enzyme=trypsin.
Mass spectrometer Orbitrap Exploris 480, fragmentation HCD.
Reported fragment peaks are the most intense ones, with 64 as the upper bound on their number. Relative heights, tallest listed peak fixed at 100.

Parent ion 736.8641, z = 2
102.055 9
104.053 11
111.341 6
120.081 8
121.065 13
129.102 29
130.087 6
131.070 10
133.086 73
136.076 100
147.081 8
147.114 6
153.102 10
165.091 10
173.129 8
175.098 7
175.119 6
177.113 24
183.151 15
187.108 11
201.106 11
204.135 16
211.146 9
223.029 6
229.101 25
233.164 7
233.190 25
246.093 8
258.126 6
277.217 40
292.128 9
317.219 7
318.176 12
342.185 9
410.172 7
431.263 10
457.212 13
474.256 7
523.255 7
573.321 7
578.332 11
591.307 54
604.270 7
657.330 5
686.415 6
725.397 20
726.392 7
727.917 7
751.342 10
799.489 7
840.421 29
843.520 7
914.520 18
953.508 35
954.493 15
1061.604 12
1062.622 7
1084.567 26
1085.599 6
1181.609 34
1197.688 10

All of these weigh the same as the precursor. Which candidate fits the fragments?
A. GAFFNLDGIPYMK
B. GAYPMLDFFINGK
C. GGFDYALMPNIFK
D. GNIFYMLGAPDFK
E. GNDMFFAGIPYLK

B, namely GAYPMLDFFINGK. Matched b and y fragment ions: 1 for A, 12 for B, 1 for C, 1 for D and 1 for E.

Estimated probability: 90%
Peak annotations: y1+ +K 147.11, y2+ +G 204.14, y3+ +N 318.18, y4+ +I 431.26, y5+ +F 578.33, y6+ +F 725.40, y7+ +D 840.42, y8+ +L 953.51, y9+ +M 1084.57, y10+ +P 1181.61, y10++ 591.31, b3+ +GAY 292.13, y1-H2O+ 129.10, y1-NH3+ 130.09, y2-NH3+ 187.11, internal PM-CO 201.11, internal PM 229.10, internal PML 342.19, internal DFF 410.17, internal PMLD 457.21, internal LDFF 523.26, immonium M 104.05, immonium F 120.08, immonium Y 136.08